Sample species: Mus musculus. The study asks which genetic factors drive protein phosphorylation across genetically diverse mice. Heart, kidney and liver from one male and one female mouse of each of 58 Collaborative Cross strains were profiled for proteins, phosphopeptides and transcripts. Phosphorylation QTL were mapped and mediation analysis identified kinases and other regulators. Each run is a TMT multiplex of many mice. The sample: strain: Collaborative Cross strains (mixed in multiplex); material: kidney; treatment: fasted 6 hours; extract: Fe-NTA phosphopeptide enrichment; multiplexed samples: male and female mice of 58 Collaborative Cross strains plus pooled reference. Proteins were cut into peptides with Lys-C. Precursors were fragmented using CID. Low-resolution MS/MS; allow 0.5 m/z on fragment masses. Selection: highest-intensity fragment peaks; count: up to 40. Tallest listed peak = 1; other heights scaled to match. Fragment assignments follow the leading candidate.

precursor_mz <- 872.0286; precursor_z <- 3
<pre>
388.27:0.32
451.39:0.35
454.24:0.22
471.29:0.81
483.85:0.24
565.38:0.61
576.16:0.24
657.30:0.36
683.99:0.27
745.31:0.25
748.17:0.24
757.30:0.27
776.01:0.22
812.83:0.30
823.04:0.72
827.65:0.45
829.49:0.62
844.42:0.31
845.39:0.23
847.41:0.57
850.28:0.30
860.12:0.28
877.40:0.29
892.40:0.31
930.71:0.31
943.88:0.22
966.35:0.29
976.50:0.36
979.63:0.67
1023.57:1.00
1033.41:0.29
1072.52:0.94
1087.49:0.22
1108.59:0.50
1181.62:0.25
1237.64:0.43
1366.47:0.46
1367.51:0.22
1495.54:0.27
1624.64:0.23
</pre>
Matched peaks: y1 +K(+304.21) (451.39), y2 +N (565.38), b5 (850.28), b6 +E (979.63), b7 +E (1108.59), b8 +E (1237.64), b9 +E (1366.47), b9 2+ (683.99), b10 +E (1495.54), b10 2+ (748.17), b11 +E (1624.64), b11 2+ (812.83), b12 2+ +E (877.40), y5-H3PO4 (892.40), y7-H3PO4 2+ (576.16), b14-H3PO4 2+ (976.50), b15-H3PO4 2+ (1033.41), y9-H2O 2+ or y9-NH3 2+ (745.31), b9 isotope (1367.51)
Peptide: (+304.21)-DGDEEEEEEEEES(+79.97)ENK(+304.21) (99%)
Formula: C89[13C]14H159N20[15N]4O52P
Monoisotopic mass: 2613.0624 Da
Precursor mass error: +0.6 ppm
Explained intensity: 43%
Bond coverage: 10 of 15
Peptide ends: one end was not made by the enzyme
Residues whose order the peaks leave open: D1-E5, S13-E14